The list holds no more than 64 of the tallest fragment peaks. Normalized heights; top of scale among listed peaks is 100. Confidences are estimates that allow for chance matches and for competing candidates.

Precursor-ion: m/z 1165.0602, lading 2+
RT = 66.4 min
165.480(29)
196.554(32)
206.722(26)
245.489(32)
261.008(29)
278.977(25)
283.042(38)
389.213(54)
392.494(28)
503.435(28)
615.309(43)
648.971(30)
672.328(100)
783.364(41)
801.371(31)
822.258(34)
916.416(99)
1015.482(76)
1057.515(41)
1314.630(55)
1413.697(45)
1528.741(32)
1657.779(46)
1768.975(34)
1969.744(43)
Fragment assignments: 389.213: y_4 | 615.309: y_6 | 672.328: y_7 | 801.371: y_8 | 1314.630: y_13 | 1413.697: y_14 | 916.416: b_8 | 1015.482: b_9 | 1528.741: b_14 | 1657.779: b_15 | 783.364: y_8-H2O
Proposed sequence: TDAQYSHLVQSVQAEGPEGGQK
Certainty: 90%
Alternative assignments: -
PTMs: none | Theoretical neutral mass: 2328.0982 Da | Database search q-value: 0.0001 | Protein: phosphoethanolamine N-methyltransferase (pmt, A0A671VYI3) | Species: Sparus aurata | Observed mass: 2328.106 Da | Order not shown by the fragments: T1-L8, Q10-A14, P17-E18, G19-K22

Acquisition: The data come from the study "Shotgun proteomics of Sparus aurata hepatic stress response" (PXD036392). The sample originates from Sparus aurata. Conditions of this sample: material: liver; trial: net handling; time: 45 days. Digestion protease: trypsin. For these measurements the instrument was Q Exactive.